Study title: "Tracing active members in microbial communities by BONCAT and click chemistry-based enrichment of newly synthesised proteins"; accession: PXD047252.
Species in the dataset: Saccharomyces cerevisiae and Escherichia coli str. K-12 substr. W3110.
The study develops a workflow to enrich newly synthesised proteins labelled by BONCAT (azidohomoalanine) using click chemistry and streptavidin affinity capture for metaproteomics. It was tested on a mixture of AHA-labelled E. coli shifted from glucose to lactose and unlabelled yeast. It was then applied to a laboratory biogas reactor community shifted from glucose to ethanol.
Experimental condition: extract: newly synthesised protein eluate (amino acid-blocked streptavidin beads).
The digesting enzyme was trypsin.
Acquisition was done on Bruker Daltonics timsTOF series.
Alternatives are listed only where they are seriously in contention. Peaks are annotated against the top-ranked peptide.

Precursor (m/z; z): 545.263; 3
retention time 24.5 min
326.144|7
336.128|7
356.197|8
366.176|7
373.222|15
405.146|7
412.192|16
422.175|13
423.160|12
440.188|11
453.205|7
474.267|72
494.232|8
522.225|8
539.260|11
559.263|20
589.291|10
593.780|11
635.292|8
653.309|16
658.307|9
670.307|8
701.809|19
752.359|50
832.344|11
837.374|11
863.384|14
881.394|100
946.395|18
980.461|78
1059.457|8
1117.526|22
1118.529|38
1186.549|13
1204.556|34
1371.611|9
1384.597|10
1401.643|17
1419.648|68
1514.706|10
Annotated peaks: {"y3": 373.222, "y4": 474.267, "y5": 589.291, "y6": 752.359, "y7": 881.394, "y8": 980.461, "y9": 1117.526, "y9 2+": 559.263, "y10": 1204.556, "y11 2+": 653.309, "y12": 1419.648, "y3-NH3": 356.197, "y7-H2O": 863.384, "y10-H2O": 1186.549, "y10-H2O 2+": 593.780, "y12-H2O": 1401.643, "y12-NH3 2+": 701.809, "y13-H2O": 1514.706, "precursor-H2O 3+": 539.260, "TSH internal": 326.144, "HVE internal": 366.176, "NTSH internal": 440.188, "SHVE internal": 453.205}
Sequence: TINTSHVEYDTPTR
Match confidence: secure
Mods: none; Formula: C69H108N20O26; Theoretical neutral mass: 1632.7744 Da; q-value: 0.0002; Protein's organism: Escherichia coli; Specificity: one end was not made by the enzyme; Order not fixed by the main ion series: T1-I2, P12-R14